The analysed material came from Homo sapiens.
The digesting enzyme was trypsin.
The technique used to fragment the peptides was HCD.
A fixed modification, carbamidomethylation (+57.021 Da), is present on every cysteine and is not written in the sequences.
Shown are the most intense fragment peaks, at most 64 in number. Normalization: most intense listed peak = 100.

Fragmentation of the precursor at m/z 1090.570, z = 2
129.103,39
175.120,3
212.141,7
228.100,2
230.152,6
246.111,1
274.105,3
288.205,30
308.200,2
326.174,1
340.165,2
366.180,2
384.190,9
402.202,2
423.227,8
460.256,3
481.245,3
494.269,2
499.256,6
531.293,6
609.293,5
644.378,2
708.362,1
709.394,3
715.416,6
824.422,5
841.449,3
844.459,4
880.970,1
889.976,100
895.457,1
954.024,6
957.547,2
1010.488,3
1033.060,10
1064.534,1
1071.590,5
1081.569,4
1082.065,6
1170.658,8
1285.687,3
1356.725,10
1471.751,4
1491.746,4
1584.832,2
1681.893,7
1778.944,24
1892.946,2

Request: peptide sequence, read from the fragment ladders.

Precursor m/z 1090.570, charge 2+, neutral mass 2179.125 Da.

The y ladder begins at 19.018 (water plus a proton) and is read from the C-terminus:
y1 175.120: +156.102 = R
y2 288.205: +113.085 = L/I
y4 460.256: +172.051 = tentatively D + G, order unknown
y5 531.293: +71.037 = A
y6 644.378: +113.085 = L/I
y7 715.416: +71.038 = A
y8 844.459: +129.043 = E
y9 957.547: +113.088 = L/I
y10 1071.590: +114.043 = N
y11 1170.658: +99.068 = V
y12 1285.687: +115.029 = D
y13 1356.725: +71.038 = A
y14 1471.751: +115.026 = D
y15 1584.832: +113.081 = L/I
y16 1681.893: +97.061 = P
y17 1778.944: +97.051 = P
Remainder from the last y ion to MH+: 401.19 = a gap that this step does not resolve

b-ion ladder, read starting at the N-terminus, from a single proton (1.007):
b(n) 274.105: +273.098 = tentatively C(+57.02) + L/I, or S + W, order unknown
b(n) 402.202: +128.097 = K
b(n) 499.256: +97.054 = P
b(n) 709.394: +210.138 = tentatively L/I + P, order unknown
b(n) 824.422: +115.028 = D
b(n) 895.457: +71.035 = A
b(n) 1010.488: +115.031 = D
b(n) 1892.946: +882.458 = a gap that this step does not resolve
Step from the last b ion to MH+ less water: 269.18 = tentatively L/I + R, order unknown

Together the steps give {273.098}KPPLDADVNLEALA{172.051}LR, with each open stretch written as its mass. L stands for leucine or isoleucine, which have the same mass.

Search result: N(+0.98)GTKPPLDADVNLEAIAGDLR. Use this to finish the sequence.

N(+0.98)GT accounts for the 273.098 gap (calc. 273.096).
GD accounts for the 172.051 gap (calc. 172.048).
Its calculated mass is 2179.112 Da, and the precursor gives 2179.125.

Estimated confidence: confident, 99%
Annotated peaks: 175.120 y1; 212.141 internal-TK-H2O; 230.152 internal-TK; 246.111 a3; 274.105 b3; 288.205 y2; 308.200 internal-PPL; 326.174 internal-PLD; 384.190 b4-H2O; 402.202 b4; 423.227 internal-PPLD; 460.256 y4; 481.245 b5-H2O; 494.269 internal-PPLDA; 499.256 b5; 531.293 y5; 609.293 internal-PPLDAD; 644.378 y6; 709.394 b7; 715.416 y7; 824.422 b8; 841.449 y16 2+; 844.459 y8; 880.970 y17-H2O 2+; 889.976 y17 2+; 895.457 b9; 954.024 y18 2+; 957.547 y9; 1010.488 b10; 1033.060 y20 2+; 1071.590 y10; 1081.569 precursor-H2O 2+; 1082.065 precursor-NH3 2+; 1170.658 y11; 1285.687 y12; 1356.725 y13; 1471.751 y14; 1584.832 y15; 1681.893 y16; 1778.944 y17; 1892.946 b19